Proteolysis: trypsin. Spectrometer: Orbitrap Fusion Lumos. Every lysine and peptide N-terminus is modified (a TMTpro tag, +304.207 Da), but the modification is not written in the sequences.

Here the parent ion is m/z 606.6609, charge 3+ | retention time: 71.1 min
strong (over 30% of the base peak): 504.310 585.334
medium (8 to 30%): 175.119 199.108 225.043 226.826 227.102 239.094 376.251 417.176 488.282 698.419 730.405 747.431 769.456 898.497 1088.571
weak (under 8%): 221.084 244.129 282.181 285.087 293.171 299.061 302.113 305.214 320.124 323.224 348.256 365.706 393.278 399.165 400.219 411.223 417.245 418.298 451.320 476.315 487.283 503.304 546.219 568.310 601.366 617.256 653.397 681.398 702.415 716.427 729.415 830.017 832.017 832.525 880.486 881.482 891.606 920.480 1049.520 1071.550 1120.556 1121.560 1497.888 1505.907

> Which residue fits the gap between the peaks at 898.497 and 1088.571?
For a gap of 190.074, the match is tryptophan (W) with oxidation to kynurenine, with residue mass 190.074.

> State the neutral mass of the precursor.
1816.961 Da, where the mass equals 3 times (m/z − 1.00728).

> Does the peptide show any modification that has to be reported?
Yes. Mods: oxidation to kynurenine on W5.

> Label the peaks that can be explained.
175.119 y1+; 199.108 internal PE-CO; 227.102 internal PE; 282.181 internal ALP; 293.171 y5++; 302.113 internal EW[+3.9949]-H2O; 305.214 whole tag; 320.124 internal EW[+3.9949]; 348.256 a1+; 376.251 b1+; 399.165 internal PEW[+3.9949]-H2O; 400.219 y3-NH3+; 411.223 internal EALP; 417.176 internal PEW[+3.9949]; 417.245 y3+; 476.315 a2+; 487.283 b2-NH3+; 488.282 y4+; 504.310 b2+; 546.219 internal PEW[+3.9949]E; 568.310 y5-NH3+; 585.334 y5+; 601.366 b3+; 617.256 internal PEW[+3.9949]EA; 681.398 y6-NH3+; 698.419 y6+; 730.405 b4+; 769.456 y7+; 880.486 y8-H2O+; 898.497 y8+; 920.480 b5+; 1049.520 b6+; 1071.550 y9-NH3+; 1088.571 y9+; 1120.556 b7+; 1121.560 b7+ isotope

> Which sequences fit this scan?
AQPEW[+3.9949]EALPAIER
Probability: 90%
Other candidates: none